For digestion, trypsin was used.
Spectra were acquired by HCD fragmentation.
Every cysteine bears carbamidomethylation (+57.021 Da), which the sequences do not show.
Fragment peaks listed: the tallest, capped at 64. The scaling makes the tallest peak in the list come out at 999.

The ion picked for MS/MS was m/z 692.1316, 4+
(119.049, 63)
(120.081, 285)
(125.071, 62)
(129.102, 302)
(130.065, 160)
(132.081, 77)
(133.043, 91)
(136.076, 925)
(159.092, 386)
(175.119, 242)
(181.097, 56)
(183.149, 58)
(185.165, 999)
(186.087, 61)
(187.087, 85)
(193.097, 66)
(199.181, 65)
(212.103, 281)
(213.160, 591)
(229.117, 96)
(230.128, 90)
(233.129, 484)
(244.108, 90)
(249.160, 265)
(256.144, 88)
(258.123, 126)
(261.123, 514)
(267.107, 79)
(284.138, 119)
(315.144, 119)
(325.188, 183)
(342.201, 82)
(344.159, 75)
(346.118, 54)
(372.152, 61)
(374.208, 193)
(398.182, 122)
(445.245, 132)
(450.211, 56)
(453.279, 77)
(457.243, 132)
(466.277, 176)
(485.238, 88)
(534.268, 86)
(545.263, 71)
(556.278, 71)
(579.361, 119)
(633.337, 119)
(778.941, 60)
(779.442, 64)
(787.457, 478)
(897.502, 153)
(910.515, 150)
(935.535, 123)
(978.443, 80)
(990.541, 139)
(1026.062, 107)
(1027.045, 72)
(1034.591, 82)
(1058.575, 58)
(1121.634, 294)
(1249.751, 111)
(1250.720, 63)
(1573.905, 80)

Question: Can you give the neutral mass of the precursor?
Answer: Computed: 2764.497 Da. Method: (m/z − 1.00728) × 4.

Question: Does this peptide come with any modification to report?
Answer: No, nothing to report.

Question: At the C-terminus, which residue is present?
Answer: It is arginine (R).

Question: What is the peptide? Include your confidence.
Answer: IVEPYIAWGYPNLKSVNELIYKR (99%)

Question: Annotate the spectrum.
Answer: y1 +R (175.119), y3 +YK (466.277), y4 +I (579.361), y7 +NEL (935.535), y8 +V (1034.591), y9 +S (1121.634), y13 (1573.905), y13(2+) (787.457), y15(2+) +GY (897.502), y16(2+) +W (990.541), y17(2+) +A (1026.062), b2 +IV (213.160), b3 +E (342.201), y13-NH3(2+) (778.941), a2 (185.165), int PN (212.103), int VE (229.117), int AW-CO (230.128), int PY-CO (233.129), int WG (244.108), int AW (258.123), int PY (261.123), int AWG (315.144), int PNL (325.188), int PYI (374.208), int PYIA (445.245), int PNLK (453.279), int YIAW (534.268), immonium Y (136.076), immonium W (159.092), y13-NH3(2+) iso1 (779.442)

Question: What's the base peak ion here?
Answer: The ion at m/z 185.165 is a2, corresponding to the first 2 residues (IV), charge 1+, minus CO.

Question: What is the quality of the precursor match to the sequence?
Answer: Calculated m/z: 692.1311; error: +0.7 ppm.